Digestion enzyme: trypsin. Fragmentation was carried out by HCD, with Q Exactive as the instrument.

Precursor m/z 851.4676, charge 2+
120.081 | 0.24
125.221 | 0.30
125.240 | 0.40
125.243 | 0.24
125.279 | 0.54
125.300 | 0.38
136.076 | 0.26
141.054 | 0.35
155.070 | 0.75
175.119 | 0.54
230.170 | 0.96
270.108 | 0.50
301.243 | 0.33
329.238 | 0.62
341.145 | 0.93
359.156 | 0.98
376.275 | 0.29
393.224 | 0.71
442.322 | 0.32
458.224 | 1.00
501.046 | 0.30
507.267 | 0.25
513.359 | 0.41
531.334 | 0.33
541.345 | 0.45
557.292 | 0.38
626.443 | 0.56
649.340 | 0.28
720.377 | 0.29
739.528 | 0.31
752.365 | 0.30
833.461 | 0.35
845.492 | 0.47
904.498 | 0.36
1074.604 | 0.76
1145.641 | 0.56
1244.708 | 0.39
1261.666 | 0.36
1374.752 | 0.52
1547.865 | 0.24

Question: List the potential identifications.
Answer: (ac)-ASSAVVAGLALAAAGFAGR (confidence 0.99)

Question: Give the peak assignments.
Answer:
| m/z | ion |
|---|---|
| 458.224 | b5 |
| 359.156 | b4 |
| 341.145 | b4-H2O |
| 1074.604 | y12 |
| 1145.641 | y13 |
| 175.119 | y1 |
| 270.108 | b3-H2O |
| 1244.708 | y14 |
| 557.292 | b6 |
| 904.498 | y10 |
| 833.461 | y9 |
| 720.377 | y8 |
| 649.340 | y7 |
| 507.267 | y5 |
| 120.081 | immonium F |